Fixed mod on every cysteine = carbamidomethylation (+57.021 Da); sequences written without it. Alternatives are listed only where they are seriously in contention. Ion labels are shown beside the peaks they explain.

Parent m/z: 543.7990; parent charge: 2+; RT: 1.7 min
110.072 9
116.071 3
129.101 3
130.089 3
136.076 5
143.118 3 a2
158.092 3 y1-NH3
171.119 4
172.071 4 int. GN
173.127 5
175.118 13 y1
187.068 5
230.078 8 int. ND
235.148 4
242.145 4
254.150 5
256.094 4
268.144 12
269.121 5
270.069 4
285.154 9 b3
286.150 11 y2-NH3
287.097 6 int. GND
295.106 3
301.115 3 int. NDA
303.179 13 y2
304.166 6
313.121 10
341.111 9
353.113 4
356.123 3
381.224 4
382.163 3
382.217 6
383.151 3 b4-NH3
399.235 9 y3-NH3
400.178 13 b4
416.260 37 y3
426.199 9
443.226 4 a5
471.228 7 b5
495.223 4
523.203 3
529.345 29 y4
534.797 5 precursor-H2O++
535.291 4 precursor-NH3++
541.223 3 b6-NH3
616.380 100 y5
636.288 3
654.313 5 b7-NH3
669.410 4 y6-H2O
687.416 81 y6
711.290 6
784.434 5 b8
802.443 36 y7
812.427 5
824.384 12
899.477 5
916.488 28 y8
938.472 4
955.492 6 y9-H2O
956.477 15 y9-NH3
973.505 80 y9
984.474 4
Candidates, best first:
- LGNDASILQR - 99%
PTMs: none
Elemental formula: C45H79N15O16
Precursor error: +0.5 ppm
Share of listed intensity explained: 75%
Bond coverage: 9 of 9
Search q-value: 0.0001
Precursor neutral mass: 1085.583 Da
Order taken from the database: none

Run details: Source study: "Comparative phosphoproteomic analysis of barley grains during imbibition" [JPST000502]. Sample conditions: organism: Hordeum vulgare; strain: Golden Promise; material: embryo; extract: phosphopeptide enrichment (HAMMOC, titania). Peptides were generated by digestion with trypsin. Run on TripleTOF 5600.